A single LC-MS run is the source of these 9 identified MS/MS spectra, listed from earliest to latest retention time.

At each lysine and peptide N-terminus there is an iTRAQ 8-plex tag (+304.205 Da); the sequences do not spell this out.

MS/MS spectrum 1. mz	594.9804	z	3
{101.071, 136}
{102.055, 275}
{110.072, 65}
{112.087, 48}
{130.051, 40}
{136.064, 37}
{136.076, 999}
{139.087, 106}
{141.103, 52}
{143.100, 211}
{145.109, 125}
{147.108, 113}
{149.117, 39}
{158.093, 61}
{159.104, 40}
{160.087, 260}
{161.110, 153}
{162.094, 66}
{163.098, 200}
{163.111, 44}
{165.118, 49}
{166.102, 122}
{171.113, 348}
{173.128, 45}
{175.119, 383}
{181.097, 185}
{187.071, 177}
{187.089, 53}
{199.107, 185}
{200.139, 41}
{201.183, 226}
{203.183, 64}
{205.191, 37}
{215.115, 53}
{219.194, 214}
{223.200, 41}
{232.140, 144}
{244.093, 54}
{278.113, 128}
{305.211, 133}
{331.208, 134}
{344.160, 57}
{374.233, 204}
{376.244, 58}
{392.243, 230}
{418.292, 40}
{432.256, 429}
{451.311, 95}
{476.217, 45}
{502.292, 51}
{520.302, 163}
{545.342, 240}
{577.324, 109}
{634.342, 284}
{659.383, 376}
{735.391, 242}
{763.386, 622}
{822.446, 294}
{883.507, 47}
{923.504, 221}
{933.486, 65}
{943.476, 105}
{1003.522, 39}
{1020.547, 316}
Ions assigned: y(1) +R at 175.119, y(2) +G at 232.140, y(3) +V at 331.208, y(4) +T at 432.256, y(5) +I at 545.342, y(6) +N at 659.383, y(7) +Y at 822.446, y(9) +PT at 1020.547, b(1) +S at 392.243, b(2) +Q at 520.302, b(3) +G at 577.324, b(4) +G at 634.342, b(5) +E at 763.386, y(1)-NH3 at 158.093, y(2)-NH3 at 215.115, y(9)-NH3 at 1003.522, b(2)-H2O at 502.292, b(7)-H2O at 943.476, a(5) at 735.391, PT-CO internal at 171.113, PT-H2O internal at 181.097, GE internal at 187.071, PT internal at 199.107, GGE internal at 244.093, YN internal at 278.113, PTYN internal at 476.217, Imm-Q at 101.071, Imm-E at 102.055, Imm-R-NH3 at 112.087, Imm-Y at 136.076, whole tag at 305.211
Putative IDs:
1) SQGGEPTYNITVGR - very high

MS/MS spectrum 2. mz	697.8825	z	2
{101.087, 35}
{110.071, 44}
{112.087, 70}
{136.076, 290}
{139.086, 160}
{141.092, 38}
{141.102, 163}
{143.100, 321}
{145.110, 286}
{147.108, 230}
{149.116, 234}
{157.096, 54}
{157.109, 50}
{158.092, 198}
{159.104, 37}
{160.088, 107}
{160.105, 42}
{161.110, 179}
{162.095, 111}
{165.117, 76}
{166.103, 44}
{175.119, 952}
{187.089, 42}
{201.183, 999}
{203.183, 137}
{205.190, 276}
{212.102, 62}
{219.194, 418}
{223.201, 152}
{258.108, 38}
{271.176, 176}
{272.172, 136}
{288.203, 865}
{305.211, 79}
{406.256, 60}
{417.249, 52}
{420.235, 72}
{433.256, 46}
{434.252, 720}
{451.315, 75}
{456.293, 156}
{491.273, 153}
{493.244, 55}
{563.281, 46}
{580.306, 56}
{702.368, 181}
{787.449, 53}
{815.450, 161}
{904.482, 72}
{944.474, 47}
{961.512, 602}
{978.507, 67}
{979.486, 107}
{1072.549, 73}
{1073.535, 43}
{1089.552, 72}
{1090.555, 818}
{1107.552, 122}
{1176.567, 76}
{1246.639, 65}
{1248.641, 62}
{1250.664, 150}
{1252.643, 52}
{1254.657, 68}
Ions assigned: y(1) +R at 175.119, y(2) +L at 288.203, y(3) +E at 417.249, y(4) +Y at 580.306, y(7) +PNI at 904.482, y(8) +G at 961.512, b(1) +E at 434.252, b(2) +G at 491.273, b(4) +PN at 702.368, b(5) +I at 815.450, b(6) +Y at 978.507, b(7) +E at 1107.552, y(1)-H2O at 157.109, y(1)-NH3 at 158.092, y(2)-NH3 at 271.176, y(4)-NH3 at 563.281, y(8)-NH3 at 944.474, b(7)-H2O at 1089.552, a(1) at 406.256, PN internal at 212.102, Imm-R-NH3 at 112.087, Imm-Y at 136.076, whole tag at 305.211
Putative IDs:
1) EGPNIYELR - very high

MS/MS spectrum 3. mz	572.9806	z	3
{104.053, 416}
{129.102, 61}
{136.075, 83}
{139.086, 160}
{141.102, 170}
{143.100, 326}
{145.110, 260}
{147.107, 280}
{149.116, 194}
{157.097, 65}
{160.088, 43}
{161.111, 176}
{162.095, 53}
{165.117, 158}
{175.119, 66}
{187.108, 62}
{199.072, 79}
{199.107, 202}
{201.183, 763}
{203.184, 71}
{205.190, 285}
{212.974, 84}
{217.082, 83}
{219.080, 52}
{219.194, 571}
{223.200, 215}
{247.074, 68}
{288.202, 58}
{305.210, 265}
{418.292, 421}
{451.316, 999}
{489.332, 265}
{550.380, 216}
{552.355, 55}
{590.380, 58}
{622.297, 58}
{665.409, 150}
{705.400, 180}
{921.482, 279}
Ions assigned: y(1) +K at 451.316, y(2) +V at 550.380, y(3) +D at 665.409, b(1) +L at 418.292, b(2) +A at 489.332, b(3) +T at 590.380, b(4) +D at 705.400, b(6) +TD at 921.482, Imm-M at 104.053, whole tag at 305.210
Putative IDs:
1) LATDTDMDVK - very high

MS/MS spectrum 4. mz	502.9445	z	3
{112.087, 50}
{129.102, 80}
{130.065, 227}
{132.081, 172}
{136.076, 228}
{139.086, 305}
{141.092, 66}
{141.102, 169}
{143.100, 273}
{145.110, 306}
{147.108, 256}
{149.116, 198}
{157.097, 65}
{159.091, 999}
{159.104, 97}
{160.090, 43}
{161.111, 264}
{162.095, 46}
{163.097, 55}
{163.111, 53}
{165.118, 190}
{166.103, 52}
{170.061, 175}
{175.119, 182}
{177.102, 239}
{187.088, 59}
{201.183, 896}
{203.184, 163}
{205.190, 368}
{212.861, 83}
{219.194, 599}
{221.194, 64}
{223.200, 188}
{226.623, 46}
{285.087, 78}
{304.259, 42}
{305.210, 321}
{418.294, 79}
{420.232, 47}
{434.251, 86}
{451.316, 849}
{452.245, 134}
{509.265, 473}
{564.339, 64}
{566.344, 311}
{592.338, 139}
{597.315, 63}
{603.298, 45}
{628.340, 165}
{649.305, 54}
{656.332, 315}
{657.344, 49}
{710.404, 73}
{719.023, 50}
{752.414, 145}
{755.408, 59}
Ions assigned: y(1) +K at 451.316, y(2) +D at 566.344, y(3) +W at 752.414, b(1) +M[Oxidation] at 452.245, b(2) +G at 509.265, b(3) +F at 656.332, b(4) +V at 755.408, b(3)-CH4SO at 592.338, a(3) at 628.340, Imm-W at 159.091, whole tag at 305.210
Putative IDs:
1) M[Oxidation]GFVWDK - very high

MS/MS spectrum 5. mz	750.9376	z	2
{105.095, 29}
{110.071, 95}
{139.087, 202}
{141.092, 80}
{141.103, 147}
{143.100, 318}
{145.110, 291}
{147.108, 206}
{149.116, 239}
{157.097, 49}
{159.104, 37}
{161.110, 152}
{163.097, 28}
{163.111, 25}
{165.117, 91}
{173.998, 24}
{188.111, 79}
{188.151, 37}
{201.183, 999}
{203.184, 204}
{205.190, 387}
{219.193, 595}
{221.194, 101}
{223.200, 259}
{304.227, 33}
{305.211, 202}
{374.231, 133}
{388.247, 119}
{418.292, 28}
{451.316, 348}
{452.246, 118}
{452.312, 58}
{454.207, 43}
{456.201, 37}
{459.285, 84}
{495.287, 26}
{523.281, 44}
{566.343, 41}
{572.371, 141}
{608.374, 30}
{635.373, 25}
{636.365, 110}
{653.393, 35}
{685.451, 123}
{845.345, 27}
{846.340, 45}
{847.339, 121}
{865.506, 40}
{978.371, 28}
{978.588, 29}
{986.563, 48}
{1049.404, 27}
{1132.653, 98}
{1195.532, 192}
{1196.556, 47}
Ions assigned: y(1) +K at 451.316, y(2) +D at 566.343, y(4) +IW at 865.506, y(5) +L at 978.588, b(1) +M[Oxidation] at 452.246, b(2) +A at 523.281, b(3) +L at 636.365, b(2)-CH4SO at 459.285, b(3)-CH4SO at 572.371, b(4)-CH4SO at 685.451, a(2) at 495.287, a(3) at 608.374, whole tag at 305.211
Putative IDs:
1) M[Oxidation]ALIWDK - high

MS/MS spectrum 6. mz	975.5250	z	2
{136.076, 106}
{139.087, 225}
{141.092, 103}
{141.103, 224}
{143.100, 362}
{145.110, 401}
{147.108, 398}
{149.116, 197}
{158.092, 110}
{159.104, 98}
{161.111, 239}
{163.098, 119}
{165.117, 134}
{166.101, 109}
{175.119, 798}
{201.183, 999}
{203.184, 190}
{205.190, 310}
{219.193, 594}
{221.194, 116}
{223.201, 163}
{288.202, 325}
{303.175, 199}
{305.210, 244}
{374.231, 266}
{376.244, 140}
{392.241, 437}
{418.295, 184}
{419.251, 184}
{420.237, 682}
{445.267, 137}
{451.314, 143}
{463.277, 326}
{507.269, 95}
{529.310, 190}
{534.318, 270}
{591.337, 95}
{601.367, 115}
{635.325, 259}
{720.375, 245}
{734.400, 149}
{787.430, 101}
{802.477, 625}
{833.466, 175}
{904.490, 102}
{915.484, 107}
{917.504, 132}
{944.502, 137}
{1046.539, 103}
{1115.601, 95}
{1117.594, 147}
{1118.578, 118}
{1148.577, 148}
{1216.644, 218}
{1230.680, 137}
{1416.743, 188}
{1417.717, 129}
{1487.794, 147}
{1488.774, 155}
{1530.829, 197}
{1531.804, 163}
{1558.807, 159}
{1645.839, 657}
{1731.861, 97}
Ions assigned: y(1) +R at 175.119, y(8) at 802.477, y(9) +D at 917.504, y(10) +E at 1046.539, y(11) +A at 1117.594, y(12) +L at 1230.680, y(14) +GE at 1416.743, y(15) +A at 1487.794, y(16) +A at 1558.807, b(1) +S at 392.241, b(2) +A at 463.277, b(3) +A at 534.318, b(4) +G at 591.337, b(5) +E at 720.375, b(6) +L at 833.466, b(7) +A at 904.490, b(9) +ED at 1148.577, y(1)-NH3 at 158.092, b(2)-H2O at 445.267, whole tag at 305.210
Putative IDs:
1) SAAGELAEDSGLSVLAR - very high

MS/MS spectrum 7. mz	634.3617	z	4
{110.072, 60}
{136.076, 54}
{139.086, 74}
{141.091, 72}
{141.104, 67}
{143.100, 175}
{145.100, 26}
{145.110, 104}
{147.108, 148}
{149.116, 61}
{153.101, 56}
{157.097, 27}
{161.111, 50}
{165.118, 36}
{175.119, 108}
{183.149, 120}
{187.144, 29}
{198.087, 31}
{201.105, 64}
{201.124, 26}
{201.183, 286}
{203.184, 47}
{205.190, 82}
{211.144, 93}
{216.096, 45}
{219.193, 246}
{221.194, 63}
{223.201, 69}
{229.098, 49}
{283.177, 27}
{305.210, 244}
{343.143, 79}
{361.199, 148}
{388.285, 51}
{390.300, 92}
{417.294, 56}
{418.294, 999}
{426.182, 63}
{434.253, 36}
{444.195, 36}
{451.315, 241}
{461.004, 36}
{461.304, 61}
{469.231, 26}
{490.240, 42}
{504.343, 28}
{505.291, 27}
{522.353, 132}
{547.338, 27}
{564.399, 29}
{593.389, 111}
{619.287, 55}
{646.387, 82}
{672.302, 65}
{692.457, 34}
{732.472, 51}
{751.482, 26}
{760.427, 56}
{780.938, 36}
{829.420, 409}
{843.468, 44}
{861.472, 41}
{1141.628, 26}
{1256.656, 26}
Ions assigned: y(1) +R at 175.119, y(2) +W at 361.199, y(3) +E at 490.240, y(4) +E at 619.287, y(6) +PI at 829.420, y(10)++ at 780.938, b(1) +I at 418.294, b(3) +PM at 646.387, b(4) +N at 760.427, b(5) +T at 861.472, b(5)-H2O at 843.468, a(1) at 390.300, PMN internal at 343.143, PIEE internal at 469.231, PMNTLD internal at 672.302, whole tag at 305.210
Putative IDs:
1) IPMNTLDLAKPIEEWR - very high

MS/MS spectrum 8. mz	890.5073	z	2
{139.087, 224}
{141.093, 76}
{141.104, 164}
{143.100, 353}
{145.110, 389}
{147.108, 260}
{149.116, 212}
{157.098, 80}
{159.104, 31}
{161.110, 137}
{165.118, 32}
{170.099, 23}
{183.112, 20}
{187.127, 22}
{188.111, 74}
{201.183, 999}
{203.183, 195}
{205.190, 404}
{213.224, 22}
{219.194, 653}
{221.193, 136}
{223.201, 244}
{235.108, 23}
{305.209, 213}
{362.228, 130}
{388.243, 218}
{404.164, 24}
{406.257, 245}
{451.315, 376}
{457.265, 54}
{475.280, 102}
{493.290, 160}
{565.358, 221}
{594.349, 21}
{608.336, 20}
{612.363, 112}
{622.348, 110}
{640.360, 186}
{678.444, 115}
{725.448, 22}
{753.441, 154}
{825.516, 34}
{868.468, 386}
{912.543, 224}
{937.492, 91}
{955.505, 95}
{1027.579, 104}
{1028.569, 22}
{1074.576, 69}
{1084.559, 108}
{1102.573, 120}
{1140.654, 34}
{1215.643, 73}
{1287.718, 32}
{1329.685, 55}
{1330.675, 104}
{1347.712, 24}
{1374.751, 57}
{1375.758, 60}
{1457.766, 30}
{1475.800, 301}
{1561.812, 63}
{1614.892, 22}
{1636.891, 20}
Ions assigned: y(1) +K at 451.315, y(2) +N at 565.358, y(3) +L at 678.444, y(4) +F at 825.516, y(5) +S at 912.543, y(6) +D at 1027.579, y(7) +L at 1140.654, y(8) +F at 1287.718, y(9) +S at 1374.751, b(1) +T at 406.257, b(2) +S at 493.290, b(3) +F at 640.360, b(4) +L at 753.441, b(5) +D at 868.468, b(6) +S at 955.505, b(7) +F at 1102.573, b(8) +L at 1215.643, b(9) +N at 1329.685, b(2)-H2O at 475.280, b(3)-H2O at 622.348, b(6)-H2O at 937.492, b(7)-H2O at 1084.559, a(3) at 612.363, a(4) at 725.448, a(7) at 1074.576, whole tag at 305.209, y(9) 13C at 1375.758
Putative IDs:
1) TSFLDSFLNK - very high

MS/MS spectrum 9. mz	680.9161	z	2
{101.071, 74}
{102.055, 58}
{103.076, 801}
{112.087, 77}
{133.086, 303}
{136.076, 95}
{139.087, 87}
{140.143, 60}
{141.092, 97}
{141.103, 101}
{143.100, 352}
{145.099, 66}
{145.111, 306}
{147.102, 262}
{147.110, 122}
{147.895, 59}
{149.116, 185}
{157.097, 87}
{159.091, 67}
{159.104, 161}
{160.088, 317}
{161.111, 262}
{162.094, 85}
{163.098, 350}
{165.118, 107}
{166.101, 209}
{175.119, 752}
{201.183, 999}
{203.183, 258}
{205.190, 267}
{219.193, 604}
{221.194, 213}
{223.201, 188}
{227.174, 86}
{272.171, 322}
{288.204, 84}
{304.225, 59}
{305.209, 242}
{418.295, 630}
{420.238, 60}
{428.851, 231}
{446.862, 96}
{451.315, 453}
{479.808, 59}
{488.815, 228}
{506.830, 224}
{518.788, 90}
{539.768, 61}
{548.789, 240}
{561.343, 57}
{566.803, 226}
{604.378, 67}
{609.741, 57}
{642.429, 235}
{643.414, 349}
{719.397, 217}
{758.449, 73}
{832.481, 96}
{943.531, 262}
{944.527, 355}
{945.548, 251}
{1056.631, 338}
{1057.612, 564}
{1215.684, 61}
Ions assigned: y(1) +R at 175.119, y(5) at 642.429, y(7) +WD at 943.531, b(1) +L at 418.295, b(2) +W at 604.378, b(3) +D at 719.397, b(4) +L at 832.481, Imm-Q at 101.071, Imm-R-NH3 at 112.087, Imm-W at 159.091, whole tag at 305.209
Putative IDs:
1) LWDLLLQR - high

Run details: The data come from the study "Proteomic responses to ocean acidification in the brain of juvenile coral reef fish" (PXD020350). Sample origin: Acanthochromis polyacanthus. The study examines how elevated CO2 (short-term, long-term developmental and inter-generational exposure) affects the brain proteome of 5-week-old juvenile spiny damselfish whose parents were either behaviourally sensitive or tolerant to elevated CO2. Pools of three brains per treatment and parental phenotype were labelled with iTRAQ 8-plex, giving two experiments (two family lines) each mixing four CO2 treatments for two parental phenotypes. Sample conditions: material: whole brain; time: juvenile, 5 weeks old; extract: protein, tryptic peptides, SCX fractionated; mixed channels: control and elevated CO2 (short-term, long-term, inter-generational) for sensitive and tolerant parental phenotypes. Protein digestion was performed with trypsin. MS used: Q Exactive HF.